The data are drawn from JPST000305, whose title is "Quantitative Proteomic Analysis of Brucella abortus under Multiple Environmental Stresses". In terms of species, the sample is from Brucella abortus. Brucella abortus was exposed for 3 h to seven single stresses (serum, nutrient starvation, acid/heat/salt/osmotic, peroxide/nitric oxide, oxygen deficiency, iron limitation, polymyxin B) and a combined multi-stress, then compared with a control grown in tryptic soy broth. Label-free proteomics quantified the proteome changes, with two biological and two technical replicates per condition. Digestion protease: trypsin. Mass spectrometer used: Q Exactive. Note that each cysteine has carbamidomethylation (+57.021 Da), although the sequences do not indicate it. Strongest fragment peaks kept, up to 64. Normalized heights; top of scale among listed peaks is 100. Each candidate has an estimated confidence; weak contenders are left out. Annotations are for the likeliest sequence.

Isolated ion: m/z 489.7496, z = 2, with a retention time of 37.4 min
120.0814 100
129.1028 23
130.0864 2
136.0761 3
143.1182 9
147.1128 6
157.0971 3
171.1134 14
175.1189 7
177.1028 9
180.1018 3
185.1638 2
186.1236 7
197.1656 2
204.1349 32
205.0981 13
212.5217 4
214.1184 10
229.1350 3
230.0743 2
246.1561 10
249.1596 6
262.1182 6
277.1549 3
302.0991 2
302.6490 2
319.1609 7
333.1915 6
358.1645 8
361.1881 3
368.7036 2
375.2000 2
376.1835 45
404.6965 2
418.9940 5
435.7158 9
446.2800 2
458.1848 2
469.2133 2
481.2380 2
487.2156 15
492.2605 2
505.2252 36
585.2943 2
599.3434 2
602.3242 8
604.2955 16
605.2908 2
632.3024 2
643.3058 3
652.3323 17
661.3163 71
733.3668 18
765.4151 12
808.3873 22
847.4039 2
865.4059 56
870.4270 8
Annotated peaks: 147.1128 -> y1; 204.1349 -> y2; 319.1609 -> y3; 376.1835 -> y4; 505.2252 -> y5; 604.2955 -> y6; 302.6490 -> y6²⁺; 661.3163 -> y7; 808.3873 -> y8; 404.6965 -> y8²⁺; 865.4059 -> y9; 171.1134 -> b2; 375.2000 -> b4; 129.1028 -> y1-H2O; 130.0864 -> y1-NH3; 186.1236 -> y2-H2O; 487.2156 -> y5-H2O; 643.3058 -> y7-H2O; 847.4039 -> y9-H2O; 143.1182 -> a2; 481.2380 -> precursor-NH3²⁺; 157.0971 -> internal-GV; 177.1028 -> internal-GF-CO; 205.0981 -> internal-GF; 262.1182 -> internal-GFG; 302.0991 -> internal-EGD; 361.1881 -> internal-GFGV; 120.0814 -> F immonium
Proposed peptide: LGFGVEGDGK (99%)
Modified residues: none
Monoisotopic mass: 977.4818 Da
Precursor error: +2.9 ppm
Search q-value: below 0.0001
From protein: Phenylalanine--tRNA ligase beta subunit (pheT, Q57AD9)
Position in protein: 433-442
Observed mass: 977.485 Da
Order taken from the database: none